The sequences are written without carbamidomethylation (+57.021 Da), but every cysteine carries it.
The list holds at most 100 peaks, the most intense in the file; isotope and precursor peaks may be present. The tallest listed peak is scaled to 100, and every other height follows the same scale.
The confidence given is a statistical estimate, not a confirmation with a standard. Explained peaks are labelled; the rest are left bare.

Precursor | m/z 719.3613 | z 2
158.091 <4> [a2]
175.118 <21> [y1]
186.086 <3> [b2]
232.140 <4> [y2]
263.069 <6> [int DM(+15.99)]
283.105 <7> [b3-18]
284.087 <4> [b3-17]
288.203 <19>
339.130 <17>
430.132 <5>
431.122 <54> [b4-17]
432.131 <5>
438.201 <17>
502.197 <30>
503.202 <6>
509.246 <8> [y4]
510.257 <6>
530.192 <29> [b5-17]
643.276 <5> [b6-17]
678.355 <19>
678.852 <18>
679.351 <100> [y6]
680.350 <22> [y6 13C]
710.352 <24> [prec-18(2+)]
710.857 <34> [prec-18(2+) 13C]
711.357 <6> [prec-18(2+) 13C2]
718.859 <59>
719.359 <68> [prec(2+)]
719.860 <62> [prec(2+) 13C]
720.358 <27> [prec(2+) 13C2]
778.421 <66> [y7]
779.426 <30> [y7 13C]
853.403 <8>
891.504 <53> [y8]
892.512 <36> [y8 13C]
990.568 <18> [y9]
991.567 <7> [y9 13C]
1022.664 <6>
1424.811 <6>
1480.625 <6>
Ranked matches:
1. QGDM(+15.99)VLVGINYGR	99%
Mods: oxidation on M4; Chemical formula: C61H100N18O20S; Calculated monoisotopic mass: 1436.7082 Da; Share of listed intensity explained: 75%; Backbone bonds with an ion: 8 of 12; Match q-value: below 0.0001; Source protein: Translation initiation factor IF-2 (infB, Q9HV55); Protein's organism: Pseudomonas aeruginosa; Residues whose order the peaks leave open: Q1-G2, D3-M4, G8-I9, N10-Y11

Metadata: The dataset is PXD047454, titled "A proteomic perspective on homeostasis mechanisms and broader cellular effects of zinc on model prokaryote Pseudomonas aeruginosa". The sample originates from Pseudomonas aeruginosa PAO1. The sample: material: cells; medium: M9 minimal medium; time: 16 h (mid-log phase). Peptides were generated by digestion with trypsin. Run on Q Exactive.